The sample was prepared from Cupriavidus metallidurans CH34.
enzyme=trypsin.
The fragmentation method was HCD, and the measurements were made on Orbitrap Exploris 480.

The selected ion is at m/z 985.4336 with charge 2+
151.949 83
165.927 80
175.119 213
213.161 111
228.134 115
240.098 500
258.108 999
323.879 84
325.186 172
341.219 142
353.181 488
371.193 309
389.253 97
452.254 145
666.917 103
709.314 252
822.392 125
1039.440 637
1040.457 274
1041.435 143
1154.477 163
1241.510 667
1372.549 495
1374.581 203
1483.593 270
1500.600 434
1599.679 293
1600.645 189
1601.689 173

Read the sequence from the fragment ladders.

Precursor m/z 985.4336 at 2+ works out to 1968.853 Da neutral mass.

y series from the C-terminal end, starting value H2O + H+ (19.018):
y1 175.119: +156.101 = R
y3 389.253: +214.134 = a gap that fits L/I + T (order open)
y5 709.314: +320.061 = possibly C(+57.02) + C(+57.02)
y6 822.392: +113.078 = L/I
y8 1039.440: +217.048 = a gap that fits C(+57.02) + G (order open)
y9 1154.477: +115.037 = possibly D
y10 1241.510: +87.033 = S
y11 1372.549: +131.039 = M
y12 1500.600: +128.051 = Q
y13 1599.679: +99.079 = V
Difference between MH+ and the last y ion: 370.18 = residues not identified by this step

b-ion series, N-terminus onward, starting at 1.007 (a proton):
b2 258.108: +257.101 = a gap that fits A + W, or C(+57.02) + P, or E + Q (order open)
b3 371.193: +113.085 = L/I

Putting the steps together: [257.101]LVQMS[115.037][217.048]L[320.061][214.134]R. This is not a full sequence. L stands for leucine or isoleucine, which have the same mass.

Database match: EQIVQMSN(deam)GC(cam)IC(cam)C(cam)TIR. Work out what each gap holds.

257.101: EQ, 257.101 by calculation
115.037: N(deam), 115.027 by calculation
217.048: GC(cam), 217.052 by calculation
320.061: C(cam)C(cam), 320.061 by calculation
214.134: TI, 214.132 by calculation
Calculated mass 1968.853 Da; observed 1968.853 Da.

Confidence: firm, 99%
Assignments: y1 175.119, int IV 213.161, int VQ 228.134, b2-H2O 240.098, b2 258.108, int QIV 341.219, b3-H2O 353.181, b3 371.193, y3 389.253, b4-H2O 452.254, y5 709.314, y6 822.392, y8 1039.440, y9 1154.477, y10 1241.510, y11 1372.549, y12-NH3 1483.593, y12 1500.600, y13 1599.679